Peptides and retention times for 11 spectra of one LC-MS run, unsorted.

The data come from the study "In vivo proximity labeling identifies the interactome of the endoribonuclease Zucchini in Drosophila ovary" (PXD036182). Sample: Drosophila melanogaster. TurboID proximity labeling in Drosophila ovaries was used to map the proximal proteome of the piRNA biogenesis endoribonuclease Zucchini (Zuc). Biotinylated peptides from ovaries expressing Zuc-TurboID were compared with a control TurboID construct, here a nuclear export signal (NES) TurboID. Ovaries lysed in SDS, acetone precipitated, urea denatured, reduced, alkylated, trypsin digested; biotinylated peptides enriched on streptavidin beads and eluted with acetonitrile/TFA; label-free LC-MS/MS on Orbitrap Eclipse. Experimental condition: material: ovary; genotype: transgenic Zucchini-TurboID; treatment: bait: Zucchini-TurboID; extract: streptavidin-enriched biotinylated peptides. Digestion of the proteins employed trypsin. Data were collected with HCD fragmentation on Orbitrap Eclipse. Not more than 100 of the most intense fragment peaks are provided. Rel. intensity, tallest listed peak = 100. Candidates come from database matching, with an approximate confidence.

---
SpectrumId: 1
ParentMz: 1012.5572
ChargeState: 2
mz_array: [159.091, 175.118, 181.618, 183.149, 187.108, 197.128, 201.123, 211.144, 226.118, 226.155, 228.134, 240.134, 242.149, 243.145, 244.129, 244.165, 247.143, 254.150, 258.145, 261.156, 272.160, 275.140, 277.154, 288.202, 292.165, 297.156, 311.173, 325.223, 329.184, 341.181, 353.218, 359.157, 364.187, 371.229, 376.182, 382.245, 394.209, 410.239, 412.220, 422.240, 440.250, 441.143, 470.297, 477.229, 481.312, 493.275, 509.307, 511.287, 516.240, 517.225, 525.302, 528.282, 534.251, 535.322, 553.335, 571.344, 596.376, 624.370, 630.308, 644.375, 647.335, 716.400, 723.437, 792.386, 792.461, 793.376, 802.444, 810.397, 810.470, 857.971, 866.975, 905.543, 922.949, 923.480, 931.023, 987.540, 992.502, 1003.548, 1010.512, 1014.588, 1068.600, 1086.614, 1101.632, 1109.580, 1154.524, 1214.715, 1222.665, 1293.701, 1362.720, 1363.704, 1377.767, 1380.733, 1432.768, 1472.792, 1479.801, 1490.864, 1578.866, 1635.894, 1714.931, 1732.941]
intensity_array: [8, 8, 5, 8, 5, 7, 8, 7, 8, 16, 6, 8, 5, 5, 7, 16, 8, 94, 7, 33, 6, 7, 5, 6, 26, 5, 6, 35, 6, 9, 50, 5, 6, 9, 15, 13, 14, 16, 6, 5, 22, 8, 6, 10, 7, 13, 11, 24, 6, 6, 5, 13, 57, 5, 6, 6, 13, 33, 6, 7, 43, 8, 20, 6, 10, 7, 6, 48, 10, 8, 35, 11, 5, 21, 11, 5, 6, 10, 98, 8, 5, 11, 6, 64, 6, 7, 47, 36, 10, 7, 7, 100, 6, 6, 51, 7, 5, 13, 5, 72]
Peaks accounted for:
261.156,y(2)
376.182,y(3)
477.229,y(4)
534.251,y(5)
647.335,y(6)
810.397,y(7)
923.480,y(8)
1010.512,y(9)
1109.580,y(10)
1222.665,y(11)
1293.701,y(12)
1380.733,y(13)
1479.801,y(14)
1578.866,y(15)
1635.894,y(16)
1732.941,y(17)
866.975,y(17)(2+)
931.023,y(18)(2+)
292.165,b(2)
644.375,b(6)
802.444,b(8)
1014.588,b(10)
1101.632,b(11)
1214.715,b(12)
1377.767,b(13)
1490.864,b(14)
243.145,y(2)-H2O
244.129,y(2)-NH3
359.157,y(3)-NH3
516.240,y(5)-H2O
517.225,y(5)-NH3
630.308,y(6)-NH3
792.386,y(7)-H2O
793.376,y(7)-NH3
992.502,y(9)-H2O
1362.720,y(13)-H2O
1363.704,y(13)-NH3
1714.931,y(17)-H2O
857.971,y(17)-H2O(2+)
275.140,b(2)-NH3
528.282,b(5)-NH3
1003.548,p-H2O(2+)
187.108,internal VS
201.123,internal SL
226.155,internal KP
240.134,internal VSA-H2O
254.150,internal PGV
258.145,internal VSA
272.160,internal SAL
277.154,internal LY
353.218,internal PGVV
364.187,internal SLY
371.229,internal VSAL
382.245,internal KPGV
440.250,internal PGVVS
511.287,internal PGVVSA
Putative peptide: YKPGVVSALVSLYLGTDNK 0.99
RT: 64.2 min

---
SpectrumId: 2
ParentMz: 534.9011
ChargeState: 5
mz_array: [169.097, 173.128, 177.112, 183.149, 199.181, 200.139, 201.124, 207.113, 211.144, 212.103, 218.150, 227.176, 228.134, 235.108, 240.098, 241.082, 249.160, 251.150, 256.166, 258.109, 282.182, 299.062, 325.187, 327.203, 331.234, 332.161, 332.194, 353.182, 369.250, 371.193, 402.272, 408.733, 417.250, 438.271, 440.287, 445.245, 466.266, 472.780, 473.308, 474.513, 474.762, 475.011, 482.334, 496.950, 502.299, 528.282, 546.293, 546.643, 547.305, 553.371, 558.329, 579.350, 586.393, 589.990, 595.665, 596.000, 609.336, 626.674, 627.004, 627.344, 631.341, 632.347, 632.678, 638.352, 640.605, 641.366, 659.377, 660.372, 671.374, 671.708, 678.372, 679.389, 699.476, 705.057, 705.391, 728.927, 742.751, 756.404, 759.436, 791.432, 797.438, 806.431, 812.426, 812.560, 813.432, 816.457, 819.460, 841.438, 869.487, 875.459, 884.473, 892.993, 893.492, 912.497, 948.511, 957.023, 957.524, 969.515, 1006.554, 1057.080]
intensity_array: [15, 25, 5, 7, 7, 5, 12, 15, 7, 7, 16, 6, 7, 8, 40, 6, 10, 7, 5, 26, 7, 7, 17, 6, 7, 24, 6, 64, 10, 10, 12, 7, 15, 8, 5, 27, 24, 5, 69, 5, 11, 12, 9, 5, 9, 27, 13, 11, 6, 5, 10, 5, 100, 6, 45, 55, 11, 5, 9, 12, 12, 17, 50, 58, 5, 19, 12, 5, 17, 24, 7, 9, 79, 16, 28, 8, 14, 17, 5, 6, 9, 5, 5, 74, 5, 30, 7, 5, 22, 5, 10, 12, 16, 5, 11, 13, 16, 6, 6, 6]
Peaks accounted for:
218.150,y(2)
332.194,y(3)
502.299,y(5)
631.341,y(6)
759.436,y(7)
816.457,y(8)
408.733,y(8)(2+)
472.780,y(9)(2+)
819.460,y(14)(2+)
546.643,y(14)(3+)
892.993,y(15)(2+)
595.665,y(15)(3+)
957.023,y(16)(2+)
638.352,y(16)(3+)
1006.554,y(17)(2+)
671.374,y(17)(3+)
1057.080,y(18)(2+)
705.057,y(18)(3+)
211.144,b(2)
282.182,b(3)
445.245,b(4)
558.329,b(5)
659.377,b(6)
200.139,y(2)-H2O
201.124,y(2)-NH3
609.336,y(11)-H2O(2+)
884.473,y(15)-NH3(2+)
948.511,y(16)-NH3(2+)
641.366,b(6)-H2O
183.149,a(2)
417.250,a(4)
332.161,internal PAY
546.293,internal PAYLT
596.000,y(15)(3+)+i
671.708,y(17)(3+)+i
705.391,y(18)(3+)+i
893.492,y(15)(2+)+i
957.524,y(16)(2+)+i
Putative peptide: LPAYLTVQFVRFQYKGKEGINAK 0.99
Likely also present: EQLLIAAIAK, charge 2, m/z 535.33; its peaks: b(2) 258.109, y(3) 331.234, b(3) 371.193, y(4) 402.272, y(5) 473.308, y(6) 586.393, y(7) 699.476, y(8) 812.560
RT: 43.6 min

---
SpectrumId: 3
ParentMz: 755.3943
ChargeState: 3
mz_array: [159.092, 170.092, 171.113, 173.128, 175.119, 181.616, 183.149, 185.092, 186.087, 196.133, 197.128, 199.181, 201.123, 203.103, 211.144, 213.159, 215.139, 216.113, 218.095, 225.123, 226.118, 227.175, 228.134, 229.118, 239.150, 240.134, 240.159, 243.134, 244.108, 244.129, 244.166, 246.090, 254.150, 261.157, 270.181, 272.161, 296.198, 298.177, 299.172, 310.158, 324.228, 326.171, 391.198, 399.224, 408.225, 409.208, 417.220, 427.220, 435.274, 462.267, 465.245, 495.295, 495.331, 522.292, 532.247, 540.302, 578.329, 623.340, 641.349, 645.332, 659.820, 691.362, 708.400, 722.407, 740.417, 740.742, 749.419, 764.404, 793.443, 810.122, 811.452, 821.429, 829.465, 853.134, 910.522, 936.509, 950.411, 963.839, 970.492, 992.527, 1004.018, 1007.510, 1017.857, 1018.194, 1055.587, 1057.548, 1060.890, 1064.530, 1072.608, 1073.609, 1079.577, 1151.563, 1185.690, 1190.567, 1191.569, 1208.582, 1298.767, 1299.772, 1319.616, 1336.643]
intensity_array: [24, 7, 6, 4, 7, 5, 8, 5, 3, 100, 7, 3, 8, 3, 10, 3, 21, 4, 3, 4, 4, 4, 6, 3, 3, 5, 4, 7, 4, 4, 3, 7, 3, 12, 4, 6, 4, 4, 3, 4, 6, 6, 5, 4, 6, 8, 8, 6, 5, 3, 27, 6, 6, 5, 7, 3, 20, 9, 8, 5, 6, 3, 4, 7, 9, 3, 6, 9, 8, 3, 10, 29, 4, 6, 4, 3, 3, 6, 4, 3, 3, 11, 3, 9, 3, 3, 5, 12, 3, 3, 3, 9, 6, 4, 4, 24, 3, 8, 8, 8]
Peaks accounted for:
261.157,y(2)
408.225,y(3)
465.245,y(4)
578.329,y(5)
764.404,y(6)
821.429,y(7)
1007.510,y(8)
1064.530,y(9)
1151.563,y(10)
1208.582,y(11)
1336.643,y(12)
243.134,b(2)
829.465,b(8)
244.129,y(2)-NH3
391.198,y(3)-NH3
1190.567,y(11)-H2O
1319.616,y(12)-NH3
659.820,y(12)-H2O(2+)
225.123,b(2)-H2O
326.171,b(3)-H2O
427.220,b(4)-H2O
540.302,b(5)-H2O
641.349,b(6)-H2O
740.417,b(7)-H2O
811.452,b(8)-H2O
910.522,b(9)-H2O
215.139,a(2)
171.113,internal VA
173.128,internal TV-CO
185.092,internal TT-H2O
186.087,internal QG
201.123,internal TV
203.103,internal TT
216.113,internal GW-CO
228.134,internal VQ
244.108,internal GW
254.150,internal TVA-H2O
270.181,internal VAV
272.161,internal TVA
299.172,internal AVQ
159.092,imm W
1191.569,y(11)-H2O+i
Putative peptide: ELTTLTVAVQGSGWGWLGFNK 0.99
RT: 70.3 min

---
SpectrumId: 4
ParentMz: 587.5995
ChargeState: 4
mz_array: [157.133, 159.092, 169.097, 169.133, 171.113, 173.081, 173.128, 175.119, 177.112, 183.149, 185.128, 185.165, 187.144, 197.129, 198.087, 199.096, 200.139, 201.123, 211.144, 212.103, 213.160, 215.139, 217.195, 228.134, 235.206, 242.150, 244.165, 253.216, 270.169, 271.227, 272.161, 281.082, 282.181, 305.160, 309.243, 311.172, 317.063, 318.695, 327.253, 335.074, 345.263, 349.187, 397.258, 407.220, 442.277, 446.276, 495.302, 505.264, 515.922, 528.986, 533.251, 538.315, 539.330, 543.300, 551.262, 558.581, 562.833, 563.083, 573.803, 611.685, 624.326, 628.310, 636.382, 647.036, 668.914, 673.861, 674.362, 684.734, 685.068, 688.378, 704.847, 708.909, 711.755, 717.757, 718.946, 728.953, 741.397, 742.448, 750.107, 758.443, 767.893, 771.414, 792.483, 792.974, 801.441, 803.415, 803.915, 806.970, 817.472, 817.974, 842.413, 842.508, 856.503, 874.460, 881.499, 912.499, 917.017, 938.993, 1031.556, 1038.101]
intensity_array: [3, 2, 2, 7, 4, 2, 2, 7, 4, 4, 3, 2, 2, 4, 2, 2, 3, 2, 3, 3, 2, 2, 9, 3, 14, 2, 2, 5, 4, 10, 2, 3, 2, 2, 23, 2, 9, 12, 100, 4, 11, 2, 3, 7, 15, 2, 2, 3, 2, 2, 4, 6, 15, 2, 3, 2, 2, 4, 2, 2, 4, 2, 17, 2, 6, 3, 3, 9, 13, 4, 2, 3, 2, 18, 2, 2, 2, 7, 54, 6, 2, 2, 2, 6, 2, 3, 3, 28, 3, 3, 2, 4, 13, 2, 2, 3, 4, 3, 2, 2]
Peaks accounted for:
175.119,y(1)
442.277,y(4)
539.330,y(5)
270.169,y(5)(2+)
636.382,y(6)
318.695,y(6)(2+)
912.499,y(8)
684.734,y(18)(3+)
717.757,y(19)(3+)
750.107,y(20)(3+)
562.833,y(20)(4+)
197.129,b(2)
397.258,b(11)(3+)
668.914,b(12)(2+)
446.276,b(12)(3+)
856.503,b(15)(2+)
169.133,a(2)
311.172,internal PVN
349.187,internal PPPG
563.083,y(20)(4+)+i
685.068,y(18)(3+)+i
Putative peptide: VPVNLLRAGRIFVFEPPPGIR 0.99
RT: 61.1 min

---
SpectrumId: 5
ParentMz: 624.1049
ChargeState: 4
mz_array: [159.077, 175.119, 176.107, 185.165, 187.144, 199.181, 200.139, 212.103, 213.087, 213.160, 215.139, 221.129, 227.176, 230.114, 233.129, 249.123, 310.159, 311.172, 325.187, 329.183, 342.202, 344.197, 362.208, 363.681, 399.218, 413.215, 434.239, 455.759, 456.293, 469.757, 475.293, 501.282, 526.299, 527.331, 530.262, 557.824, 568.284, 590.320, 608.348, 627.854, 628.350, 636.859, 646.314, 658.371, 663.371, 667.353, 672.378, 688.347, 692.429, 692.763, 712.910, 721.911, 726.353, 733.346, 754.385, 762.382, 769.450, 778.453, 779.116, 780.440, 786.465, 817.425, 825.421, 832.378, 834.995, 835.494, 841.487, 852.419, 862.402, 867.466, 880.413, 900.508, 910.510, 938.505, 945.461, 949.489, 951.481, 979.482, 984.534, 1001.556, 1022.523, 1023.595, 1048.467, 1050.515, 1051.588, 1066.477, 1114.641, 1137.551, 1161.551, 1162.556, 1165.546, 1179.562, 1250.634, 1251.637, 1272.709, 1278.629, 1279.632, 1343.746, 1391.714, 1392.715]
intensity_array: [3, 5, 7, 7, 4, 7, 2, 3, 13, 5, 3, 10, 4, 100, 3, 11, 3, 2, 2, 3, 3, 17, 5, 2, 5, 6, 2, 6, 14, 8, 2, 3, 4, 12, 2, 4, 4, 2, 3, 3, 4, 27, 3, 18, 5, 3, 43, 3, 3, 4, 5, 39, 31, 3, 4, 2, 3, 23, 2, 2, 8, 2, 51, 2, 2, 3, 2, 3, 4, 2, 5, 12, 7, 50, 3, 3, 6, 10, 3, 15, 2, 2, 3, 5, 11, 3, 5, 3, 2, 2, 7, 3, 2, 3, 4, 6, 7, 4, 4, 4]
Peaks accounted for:
175.119,y(1)
456.293,y(4)
527.331,y(5)
658.371,y(6)
786.465,y(7)
900.508,y(8)
1001.556,y(9)
501.282,y(9)(2+)
1114.641,y(10)
557.824,y(10)(2+)
608.348,y(11)(2+)
1272.709,y(12)
636.859,y(12)(2+)
1343.746,y(13)
672.378,y(13)(2+)
721.911,y(14)(2+)
778.453,y(15)(2+)
834.995,y(16)(2+)
779.116,y(22)(3+)
159.077,b(2)
726.353,b(7)
363.681,b(7)(2+)
825.421,b(8)
413.215,b(8)(2+)
938.505,b(9)
469.757,b(9)(2+)
1051.588,b(10)
526.299,b(10)(2+)
984.534,y(9)-NH3
627.854,y(12)-H2O(2+)
628.350,y(12)-NH3(2+)
663.371,y(13)-H2O(2+)
712.910,y(14)-H2O(2+)
910.510,a(9)
1023.595,a(10)
185.165,internal VI-CO
187.144,internal TL-CO
199.181,internal II-CO
212.103,internal AGT-H2O
213.160,internal VI
215.139,internal TL
227.176,internal II
230.114,internal AGT
311.172,internal LTN-H2O
329.183,internal LTN
568.284,internal PRQAD
667.353,internal PRQADV
835.494,y(16)(2+)+i
Putative peptide: ASPRQADVIIVAGTLTNKMAPALR 0.99
RT: 48.2 min

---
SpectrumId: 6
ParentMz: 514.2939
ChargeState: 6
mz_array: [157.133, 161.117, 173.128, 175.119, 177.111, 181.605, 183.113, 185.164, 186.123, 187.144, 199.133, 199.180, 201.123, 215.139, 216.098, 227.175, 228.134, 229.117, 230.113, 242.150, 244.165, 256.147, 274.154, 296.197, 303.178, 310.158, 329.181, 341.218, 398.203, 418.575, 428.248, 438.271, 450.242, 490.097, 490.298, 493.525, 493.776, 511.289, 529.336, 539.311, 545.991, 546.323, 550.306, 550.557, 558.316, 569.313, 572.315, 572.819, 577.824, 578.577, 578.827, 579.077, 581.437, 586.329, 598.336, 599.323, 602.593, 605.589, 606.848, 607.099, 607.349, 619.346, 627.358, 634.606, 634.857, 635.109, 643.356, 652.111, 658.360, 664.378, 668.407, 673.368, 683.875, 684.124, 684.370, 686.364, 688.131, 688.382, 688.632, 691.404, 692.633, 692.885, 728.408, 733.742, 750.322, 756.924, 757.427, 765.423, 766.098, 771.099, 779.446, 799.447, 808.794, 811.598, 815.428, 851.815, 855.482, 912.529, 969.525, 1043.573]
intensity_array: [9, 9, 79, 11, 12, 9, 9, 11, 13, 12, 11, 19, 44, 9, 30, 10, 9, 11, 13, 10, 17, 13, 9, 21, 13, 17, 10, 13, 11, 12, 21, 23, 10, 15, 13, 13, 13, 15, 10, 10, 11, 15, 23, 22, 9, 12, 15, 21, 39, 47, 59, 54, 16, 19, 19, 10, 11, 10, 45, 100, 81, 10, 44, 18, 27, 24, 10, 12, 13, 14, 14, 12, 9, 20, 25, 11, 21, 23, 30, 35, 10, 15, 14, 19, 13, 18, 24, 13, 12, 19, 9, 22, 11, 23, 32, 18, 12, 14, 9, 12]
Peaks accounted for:
244.165,y(2)
341.218,y(3)
438.271,y(4)
855.482,y(7)
969.525,y(8)
577.824,y(10)(2+)
627.358,y(11)(2+)
418.575,y(11)(3+)
691.404,y(12)(2+)
756.924,y(13)(2+)
586.329,y(15)(3+)
771.099,y(20)(3+)
808.794,y(21)(3+)
201.123,b(2)
428.248,b(4)
728.408,b(13)(2+)
569.313,y(10)-NH3(2+)
183.113,b(2)-H2O
296.197,b(3)-H2O
173.128,a(2)
511.289,p-H2O(6+)
329.181,internal INT
757.427,y(13)(2+)+i
Putative peptide: LSINTQLLARVDMLMKVGKNNFRPPPK 0.99
RT: 58.2 min

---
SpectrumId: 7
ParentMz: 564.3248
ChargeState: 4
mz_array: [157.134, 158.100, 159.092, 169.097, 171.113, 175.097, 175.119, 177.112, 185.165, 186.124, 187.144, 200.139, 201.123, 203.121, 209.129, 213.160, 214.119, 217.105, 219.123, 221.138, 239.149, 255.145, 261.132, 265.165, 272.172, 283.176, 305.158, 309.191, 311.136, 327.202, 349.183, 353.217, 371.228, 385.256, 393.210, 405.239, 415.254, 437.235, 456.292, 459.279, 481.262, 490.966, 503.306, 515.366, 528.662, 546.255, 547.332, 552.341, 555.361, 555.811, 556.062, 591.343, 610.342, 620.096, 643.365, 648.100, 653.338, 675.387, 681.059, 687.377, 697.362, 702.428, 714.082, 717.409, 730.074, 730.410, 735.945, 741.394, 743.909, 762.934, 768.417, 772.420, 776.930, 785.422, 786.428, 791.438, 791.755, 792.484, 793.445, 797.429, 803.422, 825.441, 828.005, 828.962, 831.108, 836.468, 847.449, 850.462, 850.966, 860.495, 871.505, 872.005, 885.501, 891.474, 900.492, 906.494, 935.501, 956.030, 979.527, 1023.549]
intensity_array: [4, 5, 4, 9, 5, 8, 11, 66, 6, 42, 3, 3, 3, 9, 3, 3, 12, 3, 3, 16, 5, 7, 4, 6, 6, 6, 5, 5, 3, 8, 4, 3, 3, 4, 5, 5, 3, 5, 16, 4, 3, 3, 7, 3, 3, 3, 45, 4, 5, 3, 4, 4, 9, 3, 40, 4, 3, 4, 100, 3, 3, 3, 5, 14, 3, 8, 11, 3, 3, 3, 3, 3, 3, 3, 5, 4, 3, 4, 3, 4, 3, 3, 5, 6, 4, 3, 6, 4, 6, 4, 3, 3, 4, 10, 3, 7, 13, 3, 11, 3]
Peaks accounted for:
175.119,y(1)
272.172,y(2)
385.256,y(3)
456.292,y(4)
555.361,y(5)
702.428,y(6)
860.495,y(8)
786.428,y(14)(2+)
610.342,y(16)(3+)
643.365,y(17)(3+)
681.059,y(18)(3+)
714.082,y(19)(3+)
214.119,b(2)
327.202,b(3)
776.930,b(14)(2+)
850.462,b(15)(2+)
255.145,y(2)-NH3
906.494,y(16)-NH3(2+)
956.030,y(17)-NH3(2+)
309.191,b(3)-H2O
768.417,b(14)-NH3(2+)
186.124,a(2)
171.113,internal VA
185.165,internal VI-CO
201.123,internal VT
213.160,internal VI
850.966,b(15)(2+)+i
Putative peptide: NVIVTRAQLQRDSAFVALPR 0.99
RT: 33.9 min

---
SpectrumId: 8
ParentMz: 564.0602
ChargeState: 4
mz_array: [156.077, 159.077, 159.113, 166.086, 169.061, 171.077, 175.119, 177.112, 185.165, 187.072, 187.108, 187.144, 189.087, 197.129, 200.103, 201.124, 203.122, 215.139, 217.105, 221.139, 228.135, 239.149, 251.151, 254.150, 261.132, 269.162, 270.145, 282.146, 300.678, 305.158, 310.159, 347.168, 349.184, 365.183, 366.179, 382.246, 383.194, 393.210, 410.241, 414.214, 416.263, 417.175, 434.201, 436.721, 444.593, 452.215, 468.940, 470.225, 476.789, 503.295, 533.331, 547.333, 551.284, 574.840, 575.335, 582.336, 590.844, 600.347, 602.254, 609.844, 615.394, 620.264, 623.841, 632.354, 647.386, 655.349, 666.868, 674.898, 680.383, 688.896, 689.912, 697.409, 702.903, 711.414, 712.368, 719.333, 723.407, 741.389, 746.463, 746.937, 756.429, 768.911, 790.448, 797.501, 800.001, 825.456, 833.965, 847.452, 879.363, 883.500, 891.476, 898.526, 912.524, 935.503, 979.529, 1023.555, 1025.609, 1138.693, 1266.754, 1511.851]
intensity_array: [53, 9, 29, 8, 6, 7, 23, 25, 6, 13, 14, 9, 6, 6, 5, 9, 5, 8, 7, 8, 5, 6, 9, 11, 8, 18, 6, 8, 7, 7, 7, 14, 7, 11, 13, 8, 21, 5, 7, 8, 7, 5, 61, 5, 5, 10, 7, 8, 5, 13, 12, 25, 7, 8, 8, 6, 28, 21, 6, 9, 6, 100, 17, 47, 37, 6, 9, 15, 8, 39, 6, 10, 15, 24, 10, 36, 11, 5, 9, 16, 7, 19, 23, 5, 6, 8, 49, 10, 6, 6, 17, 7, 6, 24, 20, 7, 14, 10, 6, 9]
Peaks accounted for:
156.077,y(1)
269.162,y(2)
382.246,y(3)
476.789,y(8)(2+)
533.331,y(9)(2+)
590.844,y(10)(2+)
647.386,y(11)(2+)
711.414,y(12)(2+)
746.937,y(13)(2+)
790.448,y(14)(2+)
833.965,y(15)(2+)
883.500,y(16)(2+)
187.072,b(2)
251.151,y(2)-H2O
582.336,y(10)-NH3(2+)
702.903,y(12)-NH3(2+)
825.456,y(15)-NH3(2+)
169.061,b(2)-H2O
282.146,b(3)-H2O
383.194,b(4)-H2O
470.225,b(5)-H2O
159.077,a(2)
Putative peptide: EGLTSVSSAQLDLARSQKLIH 0.99
RT: 32.4 min

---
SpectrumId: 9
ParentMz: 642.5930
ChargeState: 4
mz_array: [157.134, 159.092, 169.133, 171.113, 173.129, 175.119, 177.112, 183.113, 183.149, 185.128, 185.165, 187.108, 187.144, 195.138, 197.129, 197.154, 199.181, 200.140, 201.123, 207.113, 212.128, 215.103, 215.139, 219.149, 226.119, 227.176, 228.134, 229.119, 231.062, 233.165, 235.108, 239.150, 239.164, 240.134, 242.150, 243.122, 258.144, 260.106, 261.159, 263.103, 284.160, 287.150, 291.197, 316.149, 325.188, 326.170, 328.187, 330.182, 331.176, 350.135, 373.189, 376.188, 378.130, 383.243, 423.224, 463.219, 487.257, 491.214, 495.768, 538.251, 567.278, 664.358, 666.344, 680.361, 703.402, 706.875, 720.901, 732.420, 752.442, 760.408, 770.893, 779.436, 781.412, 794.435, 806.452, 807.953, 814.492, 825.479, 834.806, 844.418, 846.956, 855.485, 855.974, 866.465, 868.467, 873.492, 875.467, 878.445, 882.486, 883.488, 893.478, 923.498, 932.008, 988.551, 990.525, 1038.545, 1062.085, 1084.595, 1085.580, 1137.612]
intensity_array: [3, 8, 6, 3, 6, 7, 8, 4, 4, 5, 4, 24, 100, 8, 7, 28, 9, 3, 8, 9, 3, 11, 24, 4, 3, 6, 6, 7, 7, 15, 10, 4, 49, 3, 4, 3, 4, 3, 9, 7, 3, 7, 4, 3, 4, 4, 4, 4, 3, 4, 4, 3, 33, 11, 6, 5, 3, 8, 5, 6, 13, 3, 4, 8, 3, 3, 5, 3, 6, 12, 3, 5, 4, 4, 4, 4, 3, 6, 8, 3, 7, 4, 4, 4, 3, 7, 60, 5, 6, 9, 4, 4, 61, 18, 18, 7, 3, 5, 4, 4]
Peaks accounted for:
423.224,y(3)
538.251,y(4)
666.344,y(5)
779.436,y(6)
893.478,y(7)
990.525,y(8)
495.768,y(8)(2+)
846.956,y(14)(2+)
932.008,y(16)(2+)
988.551,y(17)(2+)
1062.085,y(18)(2+)
215.139,b(2)
258.144,y(2)-H2O
487.257,y(8)-NH3(2+)
794.435,y(13)-H2O(2+)
866.465,y(15)-H2O(2+)
923.498,y(16)-NH3(2+)
197.129,b(2)-H2O
187.144,a(2)
325.188,internal LPN
376.188,internal DFI
378.130,internal DDF
491.214,internal LDDF
Putative peptide: TLDDFILGSARFQLPNLKDFEK 0.99
RT: 68.3 min

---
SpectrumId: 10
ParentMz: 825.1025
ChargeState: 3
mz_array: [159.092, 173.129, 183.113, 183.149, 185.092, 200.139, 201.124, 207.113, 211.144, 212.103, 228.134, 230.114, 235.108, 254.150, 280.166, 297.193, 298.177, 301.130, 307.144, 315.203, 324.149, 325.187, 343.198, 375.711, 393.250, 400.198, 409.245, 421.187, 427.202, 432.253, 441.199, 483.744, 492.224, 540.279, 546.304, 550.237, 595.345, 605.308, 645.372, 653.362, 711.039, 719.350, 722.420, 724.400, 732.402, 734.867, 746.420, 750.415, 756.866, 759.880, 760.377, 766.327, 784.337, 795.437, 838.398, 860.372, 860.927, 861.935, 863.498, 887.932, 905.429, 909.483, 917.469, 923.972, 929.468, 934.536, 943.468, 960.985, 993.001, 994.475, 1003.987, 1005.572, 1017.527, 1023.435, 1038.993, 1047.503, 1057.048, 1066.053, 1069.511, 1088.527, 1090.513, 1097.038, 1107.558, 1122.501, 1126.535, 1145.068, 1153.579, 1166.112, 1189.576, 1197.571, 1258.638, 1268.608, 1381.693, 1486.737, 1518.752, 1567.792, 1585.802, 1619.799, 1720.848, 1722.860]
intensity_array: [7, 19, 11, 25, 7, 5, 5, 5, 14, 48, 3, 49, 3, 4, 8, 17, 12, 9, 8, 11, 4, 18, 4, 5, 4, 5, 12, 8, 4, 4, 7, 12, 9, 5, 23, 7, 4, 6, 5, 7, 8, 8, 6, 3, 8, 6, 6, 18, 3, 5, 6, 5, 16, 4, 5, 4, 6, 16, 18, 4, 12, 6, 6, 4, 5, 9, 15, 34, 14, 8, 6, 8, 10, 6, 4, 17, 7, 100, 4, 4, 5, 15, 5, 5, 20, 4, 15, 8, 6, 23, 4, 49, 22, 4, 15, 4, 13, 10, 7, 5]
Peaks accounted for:
409.245,y(3)
546.304,y(4)
645.372,y(5)
746.420,y(6)
909.483,y(7)
1069.511,y(8)
1126.535,y(9)
1197.571,y(10)
1268.608,y(11)
1381.693,y(12)
1518.752,y(13)
759.880,y(13)(2+)
1619.799,y(14)
1720.848,y(15)
860.927,y(15)(2+)
917.469,y(16)(2+)
960.985,y(17)(2+)
1017.527,y(18)(2+)
1066.053,y(19)(2+)
1166.112,y(21)(2+)
230.114,b(3)
343.198,b(4)
1057.048,y(19)-H2O(2+)
212.103,b(3)-H2O
325.187,b(4)-H2O
315.203,a(4)
173.129,internal SL-CO
183.113,internal SL-H2O
183.149,internal LP-CO
201.124,internal SL
211.144,internal LP
280.166,internal SLP-H2O
298.177,internal SLP
301.130,internal HY
400.198,internal VHY
760.377,y(13)(2+)+i
Putative peptide: AASLPISLTTHIAAGC[Carbamidomethyl]YTVHYVK 0.99
Likely also present: FSPNHSNPIIVSC[Carbamidomethyl]GWDRTVKVWNLANC[Carbamidomethyl]K, charge 4, m/z 825.66; its peaks: b(2) 235.108, y(2) 307.144, y(3) 421.187, y(4) 492.224, y(5) 605.308, y(6) 719.350, b(7) 784.337, y(7) 905.429, b(9) 994.475, b(10) 1107.558
RT: 42.8 min

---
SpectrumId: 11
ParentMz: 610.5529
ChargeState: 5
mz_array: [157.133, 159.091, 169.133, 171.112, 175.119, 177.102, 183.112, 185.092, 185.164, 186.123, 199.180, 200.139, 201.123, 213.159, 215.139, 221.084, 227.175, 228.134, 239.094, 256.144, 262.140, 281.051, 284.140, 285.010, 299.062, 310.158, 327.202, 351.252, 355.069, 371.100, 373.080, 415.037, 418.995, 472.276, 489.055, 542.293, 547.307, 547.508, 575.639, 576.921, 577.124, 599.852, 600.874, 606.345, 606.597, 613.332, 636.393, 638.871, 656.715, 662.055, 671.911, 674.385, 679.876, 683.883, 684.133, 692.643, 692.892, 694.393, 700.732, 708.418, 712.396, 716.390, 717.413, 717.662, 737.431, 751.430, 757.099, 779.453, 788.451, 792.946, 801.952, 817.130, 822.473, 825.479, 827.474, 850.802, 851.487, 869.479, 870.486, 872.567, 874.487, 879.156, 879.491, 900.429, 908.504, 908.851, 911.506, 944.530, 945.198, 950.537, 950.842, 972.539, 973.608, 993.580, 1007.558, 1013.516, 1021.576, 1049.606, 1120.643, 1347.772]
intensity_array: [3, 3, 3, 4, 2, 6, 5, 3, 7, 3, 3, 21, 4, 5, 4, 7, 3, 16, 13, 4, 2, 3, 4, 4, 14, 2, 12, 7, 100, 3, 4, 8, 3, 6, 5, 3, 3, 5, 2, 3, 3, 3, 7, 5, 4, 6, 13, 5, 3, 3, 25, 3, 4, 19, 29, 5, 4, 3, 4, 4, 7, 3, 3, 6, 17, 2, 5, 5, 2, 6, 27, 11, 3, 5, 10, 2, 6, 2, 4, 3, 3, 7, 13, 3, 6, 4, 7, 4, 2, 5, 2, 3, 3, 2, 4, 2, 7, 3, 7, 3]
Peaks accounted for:
872.567,y(7)
600.874,y(10)(2+)
636.393,y(11)(2+)
671.911,y(12)(2+)
737.431,y(13)(2+)
801.952,y(14)(2+)
851.487,y(15)(2+)
972.539,y(19)(2+)
827.474,y(24)(3+)
870.486,y(25)(3+)
228.134,b(2)
327.202,b(3)
638.871,b(13)(2+)
1347.772,b(14)
674.385,b(14)(2+)
788.451,b(16)(2+)
792.946,y(14)-H2O(2+)
200.139,a(2)
Putative peptide: NLVLEPRLVAGGGAVEMAASQLLTRKQVK 0.99
RT: 56.6 min